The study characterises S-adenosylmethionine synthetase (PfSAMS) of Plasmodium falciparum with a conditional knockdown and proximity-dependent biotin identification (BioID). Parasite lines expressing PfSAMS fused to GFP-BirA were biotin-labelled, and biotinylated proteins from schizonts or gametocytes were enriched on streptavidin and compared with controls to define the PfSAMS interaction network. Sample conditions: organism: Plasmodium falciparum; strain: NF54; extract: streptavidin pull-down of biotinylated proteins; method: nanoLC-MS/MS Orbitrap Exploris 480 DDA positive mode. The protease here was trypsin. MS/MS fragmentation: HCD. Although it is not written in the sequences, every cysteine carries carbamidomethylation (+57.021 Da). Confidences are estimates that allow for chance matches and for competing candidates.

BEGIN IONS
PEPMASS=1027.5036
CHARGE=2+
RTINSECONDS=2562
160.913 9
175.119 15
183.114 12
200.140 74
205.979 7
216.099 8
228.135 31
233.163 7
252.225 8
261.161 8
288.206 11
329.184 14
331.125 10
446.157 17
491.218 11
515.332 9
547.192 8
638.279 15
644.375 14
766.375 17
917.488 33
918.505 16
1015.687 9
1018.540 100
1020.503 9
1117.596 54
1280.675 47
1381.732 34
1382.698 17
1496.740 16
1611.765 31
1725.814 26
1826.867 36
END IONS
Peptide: NITNDDTYVTCLENLLR (99%)
PTMs: only the fixed ones
Formula: C86H140N24O32S
Monoisotopic mass: 2052.9786 Da
Precursor mass error: +6.8 ppm
Share of listed intensity explained: 79%
Cleavages seen: 13 of 16
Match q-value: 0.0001
Observed mass: 2052.993 Da
Order not shown by the fragments: N1-I2, C11-L12, N14-L15
Ions assigned: y1 175.119, a2 200.140, internal TN 216.099, b2 228.135, y2 288.206, b3 329.184, internal TND 331.125, internal TNDD 446.157, y4 515.332, y5 644.375, y7 917.488, y8 1018.540, y9 1117.596, y10 1280.675, y11 1381.732, y12 1496.740, y13 1611.765, y14 1725.814, y15 1826.867